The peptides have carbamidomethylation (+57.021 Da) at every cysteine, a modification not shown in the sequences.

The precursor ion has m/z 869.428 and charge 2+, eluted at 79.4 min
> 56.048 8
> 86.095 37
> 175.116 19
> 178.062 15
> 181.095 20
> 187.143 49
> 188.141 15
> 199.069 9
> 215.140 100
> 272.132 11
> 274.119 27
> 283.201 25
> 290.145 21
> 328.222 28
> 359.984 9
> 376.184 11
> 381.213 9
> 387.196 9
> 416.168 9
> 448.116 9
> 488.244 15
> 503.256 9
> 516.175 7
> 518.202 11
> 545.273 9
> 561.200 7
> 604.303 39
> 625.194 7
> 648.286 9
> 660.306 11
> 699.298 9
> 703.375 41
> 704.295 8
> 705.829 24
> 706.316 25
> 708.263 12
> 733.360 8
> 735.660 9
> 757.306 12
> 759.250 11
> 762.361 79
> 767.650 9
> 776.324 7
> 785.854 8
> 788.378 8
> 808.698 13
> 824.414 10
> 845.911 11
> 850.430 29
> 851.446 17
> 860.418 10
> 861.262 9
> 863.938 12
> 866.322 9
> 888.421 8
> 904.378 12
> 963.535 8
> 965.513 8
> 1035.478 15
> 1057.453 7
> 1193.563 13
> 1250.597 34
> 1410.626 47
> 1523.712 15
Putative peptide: TLICGDDLFVTNVDR
Confidence: confident, 99%
Theoretical neutral mass: 1736.8403 Da
Intensity explained: 64%
Bond coverage: 12 of 14
From protein: Enolase (eno, I3R8A0)
Position in protein: 295-309
Neutral mass: 1736.841 Da
Residues the ladder does not order: T1-L2, N12-V13
Matched peaks: 86.095: immonium L/I, 175.116: y_1, 187.143: a_2, 215.140: b_2, 272.132: y_2-H2O, 274.119: int(IC), 290.145: y_2, 328.222: b_3, 376.184: int(DLF), 488.244: b_4, 503.256: y_4, 545.273: b_5, 604.303: y_5, 660.306: b_6, 703.375: y_6, 705.829: y_12(2+), 757.306: b_7-H2O, 762.361: y_13(2+), 850.430: y_7, 860.418: prec-H2O(2+), 888.421: b_8, 963.535: y_8, 1035.478: b_9, 1193.563: y_10, 1250.597: y_11, 1410.626: y_12, 1523.712: y_13

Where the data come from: organism=Haloferax mediterranei ATCC 33500. The sample: strain: R-4 (ATCC 33500); material: membrane fraction (detergent micelles); genotype: wild type; treatment: anaerobic with 50 mM nitrate (denitrifying); time: 6 days anaerobic incubation; medium: 20% salt water with 0.5% yeast extract; extract: Triton X-100 solubilised membrane proteins; method: reversed-phase peptide LC, positive ESI QTOF, Auto MS/MS. The digest was prepared with trypsin. Precursors were fragmented using CID.